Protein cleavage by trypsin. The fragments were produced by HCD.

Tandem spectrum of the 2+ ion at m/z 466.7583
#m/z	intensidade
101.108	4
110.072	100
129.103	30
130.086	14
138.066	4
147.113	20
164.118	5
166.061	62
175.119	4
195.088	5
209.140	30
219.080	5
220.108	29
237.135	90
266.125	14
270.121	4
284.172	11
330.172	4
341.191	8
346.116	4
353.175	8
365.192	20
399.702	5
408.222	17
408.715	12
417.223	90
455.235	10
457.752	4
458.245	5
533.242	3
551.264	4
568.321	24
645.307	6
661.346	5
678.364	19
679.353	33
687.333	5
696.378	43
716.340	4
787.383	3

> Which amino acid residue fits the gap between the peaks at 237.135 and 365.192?
Here the gap is 128.057, a match for glutamine (Q) with its residue mass of 128.059.

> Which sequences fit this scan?
VHQINGHK - 0.99

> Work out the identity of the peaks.
immonium H 110.072 | y7 2+ 417.223 | b2 237.135 | y6 696.378 | y6-NH3 679.353 | a2 209.140 | y1-H2O 129.103 | y5 568.321 | y1 147.113 | b3 365.192 | int. HQ 266.125 | y1-NH3 130.086 | y2 284.172 | y4 455.235 | y3 341.191 | prec-NH3 2+ 458.245 | int. GH 195.088 | prec-H2O 2+ 457.752 | immonium K 101.108

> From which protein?
Protein kinase C eta type (PRKCH, P24723), residues 166 to 173.

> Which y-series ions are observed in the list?
y1, y2, y3, y4, y5, y6 and y7.